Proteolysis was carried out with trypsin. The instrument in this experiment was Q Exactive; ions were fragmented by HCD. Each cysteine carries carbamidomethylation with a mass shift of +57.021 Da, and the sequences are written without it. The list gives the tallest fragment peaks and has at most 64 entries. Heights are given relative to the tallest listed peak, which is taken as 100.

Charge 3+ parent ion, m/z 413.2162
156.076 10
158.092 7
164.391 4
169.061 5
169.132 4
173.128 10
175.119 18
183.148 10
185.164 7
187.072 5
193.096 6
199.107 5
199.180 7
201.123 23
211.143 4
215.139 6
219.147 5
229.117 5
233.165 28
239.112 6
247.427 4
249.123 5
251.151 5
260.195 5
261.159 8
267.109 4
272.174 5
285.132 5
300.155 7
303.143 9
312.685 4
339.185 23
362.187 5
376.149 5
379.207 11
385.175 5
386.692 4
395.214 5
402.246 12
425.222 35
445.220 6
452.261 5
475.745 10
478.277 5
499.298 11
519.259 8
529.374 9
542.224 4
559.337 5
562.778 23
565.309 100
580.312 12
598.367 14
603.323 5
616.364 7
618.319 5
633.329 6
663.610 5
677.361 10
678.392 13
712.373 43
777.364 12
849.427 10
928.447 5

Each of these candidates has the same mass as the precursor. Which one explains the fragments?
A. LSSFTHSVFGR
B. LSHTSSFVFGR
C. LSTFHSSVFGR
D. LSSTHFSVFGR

Answer D: LSSTHFSVFGR. The matched b and y ions number 8 for A, 7 for B, 7 for C and 11 for D.

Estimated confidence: 99%
Matched peaks: {"175.12": "y1", "379.21": "y3", "478.28": "y4", "565.31": "y5", "712.37": "y6", "849.43": "y7", "425.22": "y7 2+", "475.75": "y8 2+", "519.26": "y9 2+", "562.78": "y10 2+", "201.12": "b2", "158.09": "y1-NH3", "362.19": "y3-NH3", "173.13": "a2", "239.11": "int TH", "285.13": "int HF"}